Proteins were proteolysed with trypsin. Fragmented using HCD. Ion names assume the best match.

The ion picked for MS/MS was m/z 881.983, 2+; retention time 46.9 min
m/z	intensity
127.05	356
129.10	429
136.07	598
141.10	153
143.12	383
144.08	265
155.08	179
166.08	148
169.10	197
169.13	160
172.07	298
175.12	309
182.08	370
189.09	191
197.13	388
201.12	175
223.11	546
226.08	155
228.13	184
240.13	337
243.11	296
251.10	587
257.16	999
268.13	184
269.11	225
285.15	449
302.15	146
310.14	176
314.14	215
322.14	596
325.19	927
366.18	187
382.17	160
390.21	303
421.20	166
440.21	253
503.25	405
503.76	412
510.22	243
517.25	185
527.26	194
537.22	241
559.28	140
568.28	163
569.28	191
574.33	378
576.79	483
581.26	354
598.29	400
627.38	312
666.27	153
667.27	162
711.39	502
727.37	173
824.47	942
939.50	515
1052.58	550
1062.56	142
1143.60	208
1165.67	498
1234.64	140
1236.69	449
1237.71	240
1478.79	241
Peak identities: [(175.12, "y1 +R"), (390.21, "y4 +GSA"), (574.33, "y6 +AL"), (1165.67, "y11"), (1236.69, "y12 +A"), (1478.79, "y14 +NQ"), (172.07, "b1 +(+57.02)-N"), (285.15, "b2 +L"), (527.26, "b4 +NQ"), (598.29, "b5 +A"), (711.39, "b6 +L"), (824.47, "b7 +L"), (939.50, "b8 +D"), (1052.58, "b9 +L"), (268.13, "b2-NH3"), (382.17, "b3-NH3"), (510.22, "b4-NH3"), (581.26, "b5-NH3"), (144.08, "a1"), (257.16, "a2"), (314.14, "internal NQA"), (366.18, "internal DLH")]
Rank 1: (+57.02)-NLNQALLDLHALGSAR
How sure: 35%
Also possible: none close
Precursor neutral mass: 1761.951 Da